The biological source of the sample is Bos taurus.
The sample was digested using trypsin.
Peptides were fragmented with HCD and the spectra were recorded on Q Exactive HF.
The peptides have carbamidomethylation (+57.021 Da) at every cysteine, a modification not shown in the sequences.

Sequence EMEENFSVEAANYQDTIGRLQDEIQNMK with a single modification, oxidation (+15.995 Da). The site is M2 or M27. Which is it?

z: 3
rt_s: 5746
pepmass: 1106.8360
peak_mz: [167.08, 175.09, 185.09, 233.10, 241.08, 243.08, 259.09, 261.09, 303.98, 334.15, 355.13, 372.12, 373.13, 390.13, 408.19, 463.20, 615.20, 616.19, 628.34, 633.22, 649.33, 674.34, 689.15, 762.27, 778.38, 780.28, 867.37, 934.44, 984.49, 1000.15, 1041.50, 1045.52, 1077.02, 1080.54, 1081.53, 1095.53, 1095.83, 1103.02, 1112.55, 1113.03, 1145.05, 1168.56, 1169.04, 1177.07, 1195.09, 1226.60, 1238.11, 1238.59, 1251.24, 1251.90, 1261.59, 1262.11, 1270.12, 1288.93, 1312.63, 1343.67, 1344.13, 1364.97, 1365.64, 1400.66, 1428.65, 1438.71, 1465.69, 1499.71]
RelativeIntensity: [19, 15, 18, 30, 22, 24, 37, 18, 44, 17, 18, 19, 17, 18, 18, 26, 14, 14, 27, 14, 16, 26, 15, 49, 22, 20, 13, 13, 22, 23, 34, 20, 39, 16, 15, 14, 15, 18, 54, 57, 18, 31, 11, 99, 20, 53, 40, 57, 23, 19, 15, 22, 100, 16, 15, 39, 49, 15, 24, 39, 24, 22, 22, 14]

The ion evidence from y19++ at 1112.55, y20++ at 1177.07 and y22++ at 1270.12 matches a modified M27 and not a modification on M2. Result: site M27, EMEENFSVEAANYQDTIGRLQDEIQNM(+15.99)K.

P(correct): 99%
Assignments: y22++ (1270.12), y20++ (1177.07), y19++ (1112.55), y21++ (1226.60), b6-H2O (762.27), y22-CH4SO++ (1238.11), y23++ (1343.67), y18++ (1077.02), y24++ (1400.66), internal EE (259.09), y17++ (1041.50), y20-NH3++ (1168.56), a2 (233.10), y11++ (674.34), b2-H2O (243.08), internal EE-H2O (241.08), y16++ (984.49), y6 (778.38), b6 (780.28), b3-H2O (372.12), b2 (261.09), y3 (408.19), b3 (390.13), y19-CH4SO++ (1080.54), y5 (649.33), y22-NH3++ (1261.59), b5-H2O (615.20), b5-NH3 (616.19), b5 (633.22)